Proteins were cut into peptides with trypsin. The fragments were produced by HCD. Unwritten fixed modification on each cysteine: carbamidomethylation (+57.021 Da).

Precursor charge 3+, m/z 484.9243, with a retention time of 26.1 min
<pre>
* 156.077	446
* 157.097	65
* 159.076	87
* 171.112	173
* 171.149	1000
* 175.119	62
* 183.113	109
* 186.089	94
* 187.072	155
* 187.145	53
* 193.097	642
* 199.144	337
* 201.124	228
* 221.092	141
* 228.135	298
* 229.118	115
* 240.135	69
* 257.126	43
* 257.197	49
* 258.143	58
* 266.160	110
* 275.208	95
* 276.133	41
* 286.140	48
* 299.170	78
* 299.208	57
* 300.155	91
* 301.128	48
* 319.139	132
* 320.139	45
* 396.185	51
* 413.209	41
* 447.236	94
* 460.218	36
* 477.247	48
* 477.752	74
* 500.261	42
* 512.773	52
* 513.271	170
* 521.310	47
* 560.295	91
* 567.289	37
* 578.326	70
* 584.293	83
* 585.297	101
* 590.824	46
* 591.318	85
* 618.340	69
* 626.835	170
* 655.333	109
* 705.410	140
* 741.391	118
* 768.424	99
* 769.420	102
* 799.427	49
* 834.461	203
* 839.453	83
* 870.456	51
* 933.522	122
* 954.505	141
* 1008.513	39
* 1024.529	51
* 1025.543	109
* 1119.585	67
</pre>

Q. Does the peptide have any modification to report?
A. Nope.

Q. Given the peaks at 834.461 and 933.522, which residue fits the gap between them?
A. The step is 99.061; valine (V) has residue mass 99.068 and matches it.

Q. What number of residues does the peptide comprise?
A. It contains 13 residues.

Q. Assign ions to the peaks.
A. {"y2": 275.208, "y6": 705.410, "y7": 834.461, "y8": 933.522, "y10": 1119.585, "y10²⁺": 560.295, "b2": 221.092, "y2-H2O": 257.197, "a2": 193.097}

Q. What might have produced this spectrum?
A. GYLGEVESETIKK
Conf.: 99%
Apparently also in the isolation window: VVAGVANALAHKYH (3+), giving y1 156.077, b2 199.144, y2 319.139, y3 447.236, y4 584.293, y5 655.333, y7 839.453, y9 1024.529